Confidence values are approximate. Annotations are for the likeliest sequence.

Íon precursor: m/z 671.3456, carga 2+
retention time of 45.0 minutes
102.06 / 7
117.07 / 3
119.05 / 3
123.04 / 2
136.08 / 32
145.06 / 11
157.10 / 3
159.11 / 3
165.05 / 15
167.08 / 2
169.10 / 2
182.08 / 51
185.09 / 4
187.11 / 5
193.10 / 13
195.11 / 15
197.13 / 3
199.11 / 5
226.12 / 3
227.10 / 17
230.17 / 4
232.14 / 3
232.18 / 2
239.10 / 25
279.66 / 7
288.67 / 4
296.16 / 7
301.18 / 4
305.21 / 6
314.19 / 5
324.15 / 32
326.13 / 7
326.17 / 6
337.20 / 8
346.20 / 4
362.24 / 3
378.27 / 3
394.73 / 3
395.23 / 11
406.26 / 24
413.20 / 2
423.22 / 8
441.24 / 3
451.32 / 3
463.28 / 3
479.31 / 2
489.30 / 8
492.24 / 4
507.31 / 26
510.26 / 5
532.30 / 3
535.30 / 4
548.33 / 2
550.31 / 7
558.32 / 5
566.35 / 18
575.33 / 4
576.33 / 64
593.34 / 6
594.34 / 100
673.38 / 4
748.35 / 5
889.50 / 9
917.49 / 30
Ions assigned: 594.34 (b3), 576.33 (b3-18), 182.08 (y1), 136.08 (Imm-Y), 324.15 (internal-PPE), 917.49 (b6), 507.31 (b2), 239.10 (y2), 406.26 (b1), 566.35 (a3), 227.10 (internal-PE), 195.11 (internal-PP), 145.06 (internal-SG), 889.50 (a6), 489.30 (b2-18), 423.22 (internal-PPEV), 326.13 (y3), 102.06 (Imm-E), 305.21 (cleaved tag), 326.17 (internal-PEV), 187.11 (internal-VS), 199.11 (internal-PE-28), 510.26 (internal-PPEVS), 748.35 (y7), 185.09 (internal-SP), 673.38 (b4-18), 159.11 (internal-VS-28), 117.07 (internal-SG-28), 378.27 (a1), 157.10 (internal-SP-28), 167.08 (internal-SP-18), 413.20 (internal-PEVS), 479.31 (a2), 169.10 (internal-VS-18)
Best hit: [TMTpro]-TTSPPEVSGY
Match probability: 0.99
PTMs: a TMTpro tag on the N-terminus | Chemical formula: C53[13C]7H93N11[15N]2O21 | Monoisotopic mass: 1340.6785 Da | Error: -1.3 ppm | Share of listed intensity explained: 78% | Backbone bonds with an ion: 7 of 9 | Measured neutral mass: 1340.677 Da | Peptide ends: one end was not made by the enzyme | Order not shown by the fragments: P4-E6

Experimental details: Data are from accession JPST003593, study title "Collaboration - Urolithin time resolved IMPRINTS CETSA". The sample was obtained from Homo sapiens. Conditions of this sample: strain: HEK293; material: cells; fraction: 2. Protein cleavage by trypsin. Acquisition: HCD on Q Exactive.